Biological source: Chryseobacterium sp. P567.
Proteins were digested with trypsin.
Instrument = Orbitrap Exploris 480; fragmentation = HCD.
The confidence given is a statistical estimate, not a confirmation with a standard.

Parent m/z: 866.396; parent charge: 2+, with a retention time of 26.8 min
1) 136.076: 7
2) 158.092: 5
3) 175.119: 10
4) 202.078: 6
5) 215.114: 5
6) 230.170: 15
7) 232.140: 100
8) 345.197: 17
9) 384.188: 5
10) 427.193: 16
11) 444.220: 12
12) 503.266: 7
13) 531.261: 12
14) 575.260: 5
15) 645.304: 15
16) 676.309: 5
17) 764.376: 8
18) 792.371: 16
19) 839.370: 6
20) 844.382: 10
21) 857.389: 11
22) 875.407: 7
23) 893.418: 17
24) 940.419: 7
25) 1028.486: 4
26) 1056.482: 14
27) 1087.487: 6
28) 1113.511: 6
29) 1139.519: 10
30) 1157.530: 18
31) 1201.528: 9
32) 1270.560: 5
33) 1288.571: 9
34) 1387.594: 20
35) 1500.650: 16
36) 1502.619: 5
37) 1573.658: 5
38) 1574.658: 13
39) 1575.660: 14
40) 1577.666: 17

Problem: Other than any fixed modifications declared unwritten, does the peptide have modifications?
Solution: The answer is yes: a TMT 6/10/11-plex tag on the N-terminus.

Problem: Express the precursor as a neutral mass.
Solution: The value is 1730.777 Da, the product of (m/z − 1.00728) and 2.

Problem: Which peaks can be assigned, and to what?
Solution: {"immonium Y": 136.076, "y1-NH3": 158.092, "y1": 175.119, "y2-NH3": 215.114, "tag ion": 230.170, "y2": 232.140, "b1": 345.197, "y4-NH3": 427.193, "y4": 444.220, "a3": 503.266, "b3": 531.261, "y5": 575.260, "b4": 645.304, "y6": 676.309, "a5": 764.376, "b5": 792.371, "y7": 839.370, "precursor-H2O(2+)": 857.389, "b6-H2O": 875.407, "b6": 893.418, "y8": 940.419, "a7": 1028.486, "b7": 1056.482, "y9": 1087.487, "b8-H2O": 1139.519, "b8": 1157.530, "y10": 1201.528, "b9-H2O": 1270.560, "b9": 1288.571, "y12": 1387.594, "b11": 1500.650}

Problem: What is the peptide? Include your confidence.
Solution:
- [+229.1629]-DGENFTYTMPDGR [0.99]

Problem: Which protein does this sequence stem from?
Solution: Activator of HSP90 ATPase (EU348_05360, A0A411DJV3, Chryseobacterium indologenes), residues 77 to 89.